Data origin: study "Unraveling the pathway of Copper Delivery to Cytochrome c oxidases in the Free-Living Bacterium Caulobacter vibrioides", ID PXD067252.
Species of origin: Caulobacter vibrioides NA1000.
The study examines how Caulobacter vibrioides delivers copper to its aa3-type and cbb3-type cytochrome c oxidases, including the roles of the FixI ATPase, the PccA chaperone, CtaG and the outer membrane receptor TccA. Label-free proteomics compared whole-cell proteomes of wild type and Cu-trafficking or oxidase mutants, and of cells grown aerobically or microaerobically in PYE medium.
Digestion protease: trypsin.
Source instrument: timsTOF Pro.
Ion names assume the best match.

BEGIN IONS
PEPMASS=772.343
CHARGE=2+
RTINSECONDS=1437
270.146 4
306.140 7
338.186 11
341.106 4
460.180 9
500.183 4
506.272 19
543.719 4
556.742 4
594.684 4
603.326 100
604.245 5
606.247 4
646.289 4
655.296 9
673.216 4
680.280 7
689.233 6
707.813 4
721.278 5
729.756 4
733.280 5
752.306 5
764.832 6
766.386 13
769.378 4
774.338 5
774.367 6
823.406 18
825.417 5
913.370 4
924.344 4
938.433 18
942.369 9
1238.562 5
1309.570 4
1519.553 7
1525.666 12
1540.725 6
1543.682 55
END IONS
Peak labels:
ion	m/z
b3	306.140
y2	338.186
b5-H2O	460.180
y4	506.272
y5	603.326
b6	606.247
y12-H2O²⁺	646.289
y12²⁺	655.296
b7	721.278
y6	766.386
y7	823.406
b9-NH3	924.344
y8	938.433
y11	1238.562
y12	1309.570
prec	1543.682
Interpretation: YAAGDQN[Deamidated]GYPPAYR
ID confidence: 0.99
Chemical formula: C69H94N18O23 | Monoisotopic mass: 1542.6739 Da | Explained intensity: 69% | Backbone bonds with an ion: 8 of 13 | Protein: Imidazolonepropionase related amidohydrolase (CCNA_02051, A0A0H3C8U8) | Neutral mass: 1542.671 Da | Order not shown by the fragments: Y1-A2, G4-Q6, P11-A12, Y13-R14